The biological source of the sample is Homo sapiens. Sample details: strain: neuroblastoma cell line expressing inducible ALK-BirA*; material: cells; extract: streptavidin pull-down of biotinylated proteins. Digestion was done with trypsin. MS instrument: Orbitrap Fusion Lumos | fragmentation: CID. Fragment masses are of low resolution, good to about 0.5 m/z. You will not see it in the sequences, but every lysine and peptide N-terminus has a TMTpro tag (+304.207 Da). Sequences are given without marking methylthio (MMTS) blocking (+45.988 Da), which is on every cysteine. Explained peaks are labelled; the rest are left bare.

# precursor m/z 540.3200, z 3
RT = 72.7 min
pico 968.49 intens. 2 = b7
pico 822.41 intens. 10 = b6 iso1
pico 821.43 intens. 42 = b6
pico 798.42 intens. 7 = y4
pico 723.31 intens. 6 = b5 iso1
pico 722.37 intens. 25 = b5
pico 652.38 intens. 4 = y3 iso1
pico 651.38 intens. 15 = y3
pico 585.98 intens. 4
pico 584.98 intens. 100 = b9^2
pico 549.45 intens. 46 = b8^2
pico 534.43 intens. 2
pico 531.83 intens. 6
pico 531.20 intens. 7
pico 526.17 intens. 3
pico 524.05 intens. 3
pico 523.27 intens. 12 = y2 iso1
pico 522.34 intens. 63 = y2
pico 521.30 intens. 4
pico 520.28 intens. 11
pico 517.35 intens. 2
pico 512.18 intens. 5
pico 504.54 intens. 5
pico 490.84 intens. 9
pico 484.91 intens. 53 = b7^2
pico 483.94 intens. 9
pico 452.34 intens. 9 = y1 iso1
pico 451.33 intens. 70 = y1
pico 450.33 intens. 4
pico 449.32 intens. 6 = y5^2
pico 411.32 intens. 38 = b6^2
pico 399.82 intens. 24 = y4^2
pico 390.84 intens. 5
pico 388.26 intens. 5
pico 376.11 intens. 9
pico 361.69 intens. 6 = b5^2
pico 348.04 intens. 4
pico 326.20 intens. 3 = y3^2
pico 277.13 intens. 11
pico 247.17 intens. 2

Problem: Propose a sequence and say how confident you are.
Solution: GGFGVVFEAK, probability 99%